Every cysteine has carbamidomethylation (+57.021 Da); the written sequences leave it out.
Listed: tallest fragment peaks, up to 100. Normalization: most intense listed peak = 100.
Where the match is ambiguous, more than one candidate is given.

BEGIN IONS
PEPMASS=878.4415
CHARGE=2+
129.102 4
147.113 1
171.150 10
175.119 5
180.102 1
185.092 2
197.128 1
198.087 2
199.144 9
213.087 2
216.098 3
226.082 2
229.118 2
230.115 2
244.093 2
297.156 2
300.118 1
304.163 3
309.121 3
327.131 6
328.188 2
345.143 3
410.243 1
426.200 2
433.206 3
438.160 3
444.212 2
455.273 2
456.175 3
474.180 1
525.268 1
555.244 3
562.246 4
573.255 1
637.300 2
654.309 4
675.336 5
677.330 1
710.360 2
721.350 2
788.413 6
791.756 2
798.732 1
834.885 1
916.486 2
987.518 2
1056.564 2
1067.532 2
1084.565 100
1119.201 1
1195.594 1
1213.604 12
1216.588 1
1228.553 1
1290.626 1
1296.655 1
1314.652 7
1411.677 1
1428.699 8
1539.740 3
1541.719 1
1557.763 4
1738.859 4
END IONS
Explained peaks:
175.12	y1
304.16	y2
433.21	y3
562.25	y4
675.34	y5
788.41	y6
916.49	y7
987.52	y8
1084.57	y9
1213.60	y10
1314.65	y11
1428.70	y12
1557.76	y13
199.14	b2
328.19	b3
1067.53	y9-17
1195.59	y10-18
1296.66	y11-18
1411.68	y12-17
1539.74	y13-18
525.27	b5-18
654.31	b6-18
171.15	a2
198.09	int NT-18
216.10	int NT
226.08	int EN-18
229.12	int VE
244.09	int EN
297.16	int PAQ
327.13	int ENT-18
345.14	int ENT
410.24	int PAQL
426.20	int EPAQ
444.21	int VENT
474.18	int ENTE
Proposed peptide: VVENTEPAQLLEEER (almost certain, 99%)
PTMs: none; Molecular formula: C74H122N20O29; Precursor error: -0.1 ppm; Share of listed intensity explained: 82%; Bond coverage: 13 of 14; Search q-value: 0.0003; Measured neutral mass: 1754.868 Da; Order not shown by the fragments: none

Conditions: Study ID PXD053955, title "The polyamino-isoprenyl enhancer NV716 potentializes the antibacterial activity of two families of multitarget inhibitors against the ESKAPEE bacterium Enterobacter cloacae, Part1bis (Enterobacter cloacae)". Sampled organism(s): Enterobacter cloacae. Sample details: strain: ATCC 23355; material: cell lysate; extract: streptavidin enrichment of click-labelled proteins. The peptides result from digestion with trypsin. The instrument was Q Exactive Plus. Fragments with a clear isotope pattern were recalculated as singly charged ions.